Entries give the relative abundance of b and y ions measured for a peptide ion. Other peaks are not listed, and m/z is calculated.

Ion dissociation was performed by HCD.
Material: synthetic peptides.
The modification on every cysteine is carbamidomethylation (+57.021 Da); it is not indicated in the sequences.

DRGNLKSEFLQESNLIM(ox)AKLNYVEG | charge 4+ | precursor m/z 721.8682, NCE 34
205.08:57[y2] 272.14:9[b2] 443.20:8[b4] 450.73:16[b8++]
473.24:9[b12+++] 524.26:31[b9++] 540.27:9[b14+++] 556.28:58[b5]
577.96:31[b15+++] 580.81:35[b10++] 615.65:7[b16+++] 644.84:45[b11++]
664.67:10[b17+++] 684.38:51[b6] 690.86:26[y12++] 709.36:48[b12++]
734.38:16[y13++] 752.87:27[b13++] 768.74:9[b20+++] 771.41:11[b7]
806.75:30[b21+++] 809.89:100[b14++] 822.44:13[y7] 861.11:13[b22+++]
866.44:71[b15++] 900.45:20[b8] 922.98:23[b16++] 996.50:19[b17++]
1032.01:17[b18++] 1040.51:45[y9] 1153.59:11[y10] 1160.61:24[b10]
1209.63:13[b21++]

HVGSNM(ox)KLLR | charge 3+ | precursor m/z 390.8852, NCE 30
175.12:61[y1] 237.13:43[b2] 288.20:40[y2] 294.16:2[b3]
338.71:5[y5++] 381.19:8[b4] 401.29:100[y3] 439.25:2[y7++]
467.76:9[y8++] 495.23:24[b5] 517.29:8[y9++] 529.38:40[y4]
642.27:2[b6]

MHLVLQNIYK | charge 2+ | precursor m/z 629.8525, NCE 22
147.11:8[y1] 269.11:100[b2] 310.18:15[y2] 382.19:51[b3]
418.73:2[b7++] 423.26:2[y3] 475.27:2[b8++] 481.26:21[b4]
537.30:6[y4] 564.33:45[y9++] 594.34:9[b5] 665.36:12[y5]
722.40:4[b6] 778.45:30[y6] 836.44:4[b7] 877.51:47[y7]
949.53:12[b8] 990.60:86[y8] 1112.59:5[b9] 1127.66:5[y9]

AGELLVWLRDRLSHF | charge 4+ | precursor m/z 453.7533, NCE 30
129.07:21[b2] 166.09:26[y1] 258.11:14[b3] 410.56:4[y9+++]
443.58:14[y10+++] 481.27:33[y11+++] 518.97:35[y12+++] 522.29:6[y8++]
580.99:24[y14+++] 615.33:38[y9++] 664.86:81[y10++] 721.41:100[y11++]
777.95:71[y12++]

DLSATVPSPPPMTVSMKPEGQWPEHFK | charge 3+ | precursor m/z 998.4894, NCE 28
147.11:4[y1] 229.12:17[b2] 316.15:16[b3] 431.24:10[y3]
488.24:18[b5] 587.30:12[b6] 657.34:36[y5] 843.41:9[y6]
966.46:20[y16++] 971.47:11[y7] 1028.49:10[y8] 1063.51:23[y18++]
1112.04:100[y19++] 1155.56:15[y20++] 1204.08:29[y21++] 1254.59:26[y10]
1600.76:9[y13]

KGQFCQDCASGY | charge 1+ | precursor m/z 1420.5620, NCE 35
182.08:2[y1] 186.12:6[b2] 314.18:18[b3] 326.13:3[y3]
397.17:1[y4] 461.25:29[b4] 557.20:4[y5] 621.28:40[b5]
672.23:2[y6] 749.34:38[b6] 800.29:4[y7] 864.37:100[b7]
960.32:6[y8] 1024.40:20[b8] 1095.43:33[b9] 1107.39:3[y9]
1182.47:19[b10] 1239.49:8[b11] 1292.47:2[y11]

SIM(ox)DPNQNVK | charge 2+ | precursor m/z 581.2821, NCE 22
147.11:9[y1] 201.12:18[b2] 246.18:3[y2] 348.16:14[b3]
350.19:1[y6++] 360.22:4[y3] 407.71:1[y7++] 463.19:15[b4]
481.22:100[y8++] 488.28:2[y4] 537.77:4[y9++] 560.24:1[b5]
602.33:1[y5] 674.28:1[b6] 699.38:31[y6] 802.34:2[b7]
814.41:29[y7] 916.38:2[b8] 961.44:35[y8] 1015.45:5[b9]

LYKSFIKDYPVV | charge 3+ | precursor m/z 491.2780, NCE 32
118.09:100[y1] 217.15:9[y2] 277.15:20[b2] 405.25:6[b3]
492.28:9[b4] 498.28:20[b8++] 579.81:59[b9++] 628.34:8[b10++]
639.35:17[b5] 752.43:15[b6] 880.53:5[b7] 995.56:8[b8]
1158.62:6[b9]

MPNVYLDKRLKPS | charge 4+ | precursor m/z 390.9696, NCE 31
106.05:8[y1] 203.10:84[y2] 229.10:5[b2] 243.50:2[y6+++]
300.70:3[y5++] 331.20:5[y3] 343.14:23[b3] 364.74:100[y6++]
373.89:3[y9+++] 422.26:22[y7++] 442.21:16[b4] 477.28:14[y12+++]
478.80:46[y8++] 560.33:40[y9++] 600.38:5[y5] 605.28:2[b5]
609.86:20[y10++] 666.89:33[y11++] 728.48:12[y6] 843.50:12[y7]
956.59:8[y8] 1119.65:7[y9]

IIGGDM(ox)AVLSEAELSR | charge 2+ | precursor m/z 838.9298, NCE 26
175.12:13[y1] 227.18:25[b2] 375.24:12[y3] 575.31:20[y5]
674.32:20[b7] 704.36:23[y6] 725.85:15[y14++] 773.39:18[b8]
782.39:27[y15++] 791.39:80[y7] 904.47:100[y8] 1003.54:38[y9]
1074.58:26[y10] 1336.64:13[y12] 1450.68:55[y14]

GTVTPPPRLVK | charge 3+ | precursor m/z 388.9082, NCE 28
147.11:7[y1] 159.08:12[b2] 246.18:1[y2] 258.14:1[b3]
306.71:2[y5++] 355.24:39[y6++] 359.19:3[b4] 403.77:100[y7++]
454.29:15[y8++] 515.37:1[y4] 612.42:23[y5] 709.47:70[y6]
806.52:23[y7]